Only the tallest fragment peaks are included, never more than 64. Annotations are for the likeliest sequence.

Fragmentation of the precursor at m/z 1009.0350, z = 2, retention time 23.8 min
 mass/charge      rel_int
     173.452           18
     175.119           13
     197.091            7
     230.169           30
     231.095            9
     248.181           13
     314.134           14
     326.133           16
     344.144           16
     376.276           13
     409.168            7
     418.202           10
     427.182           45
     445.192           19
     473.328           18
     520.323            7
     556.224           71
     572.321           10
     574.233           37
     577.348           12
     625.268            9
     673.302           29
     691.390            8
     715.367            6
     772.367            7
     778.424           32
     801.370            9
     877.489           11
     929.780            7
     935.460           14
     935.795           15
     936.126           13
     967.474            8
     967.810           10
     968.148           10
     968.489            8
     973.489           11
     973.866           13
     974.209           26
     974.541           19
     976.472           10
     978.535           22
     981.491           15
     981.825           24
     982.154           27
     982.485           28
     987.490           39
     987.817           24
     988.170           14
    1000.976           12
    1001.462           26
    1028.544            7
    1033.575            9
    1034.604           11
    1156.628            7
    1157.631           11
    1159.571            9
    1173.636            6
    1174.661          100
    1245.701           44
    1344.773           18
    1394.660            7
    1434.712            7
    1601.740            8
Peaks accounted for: 376.276 [y1] | 520.323 [y3] | 577.348 [y4] | 691.390 [y5] | 778.424 [y6] | 877.489 [y7] | 978.535 [y8] | 1174.661 [y10] | 1245.701 [y11] | 1344.773 [y12] | 344.144 [b3] | 445.192 [b4] | 574.233 [b5] | 673.302 [b6] | 772.367 [b7] | 1157.631 [y10-NH3] | 197.091 [b2-H2O] | 326.133 [b3-H2O] | 427.182 [b4-H2O] | 556.224 [b5-H2O] | 231.095 [internal-TE] | 230.169 [tag ion]
Top candidate: [Acetyl]-ATETEVVAPVTVSNGGSK[TMT6plex]
Probability correct: 99%
Alternative assignments: nothing close
Modified residues: acetylation on the N-terminus and a TMT 6/10/11-plex tag on K18
Explained intensity: 50%
Bond coverage: 13 of 17
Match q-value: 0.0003
Order taken from the database: A1-E3, P9-V10, G16-S17

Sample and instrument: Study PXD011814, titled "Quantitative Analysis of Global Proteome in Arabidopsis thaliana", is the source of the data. The sample originates from Arabidopsis thaliana. Liquid nitrogen grinding, urea lysis, TCA precipitation, trypsin digestion, TMT 6-plex labelling, high pH RP-HPLC into 18 fractions, nanoLC-MS/MS on Q Exactive with EASY-nLC 1000. Digestion protease: trypsin. Fragment spectra were generated by HCD and measured on Q Exactive.